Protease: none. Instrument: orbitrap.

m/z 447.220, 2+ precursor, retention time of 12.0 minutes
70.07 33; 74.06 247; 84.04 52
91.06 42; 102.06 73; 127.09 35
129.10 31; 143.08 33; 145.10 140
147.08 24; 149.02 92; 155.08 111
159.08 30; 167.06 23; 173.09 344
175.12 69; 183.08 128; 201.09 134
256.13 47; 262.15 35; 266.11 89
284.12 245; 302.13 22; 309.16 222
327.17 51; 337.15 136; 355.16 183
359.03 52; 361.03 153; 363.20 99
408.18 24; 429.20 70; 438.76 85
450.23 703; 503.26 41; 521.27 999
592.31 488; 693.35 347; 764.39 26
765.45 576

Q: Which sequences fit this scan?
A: EATAASTSR
Certainty: confident

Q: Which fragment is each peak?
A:
- 74.06: imm T
- 84.04: imm E-H2O
- 102.06: a1
- 143.08: internal AA
- 159.08: internal AS
- 173.09: a2
- 175.12: y1
- 183.08: b2-H2O
- 201.09: b2
- 262.15: y2
- 284.12: b3-H2O
- 302.13: b3
- 355.16: b4-H2O
- 363.20: y3
- 450.23: y4
- 503.26: y5-H2O
- 521.27: y5
- 592.31: y6
- 693.35: y7
- 764.39: y8

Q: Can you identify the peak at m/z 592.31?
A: The annotation at m/z 592.31 is y6, which stands for the last 6 residues (AASTSR), charge 1+.

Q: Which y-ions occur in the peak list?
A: y1, y2, y3, y4, y5, y6, y7 and y8.

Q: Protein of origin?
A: Synaptosomal-associated protein 29 (SNAP29, O95721), residues 54 to 62.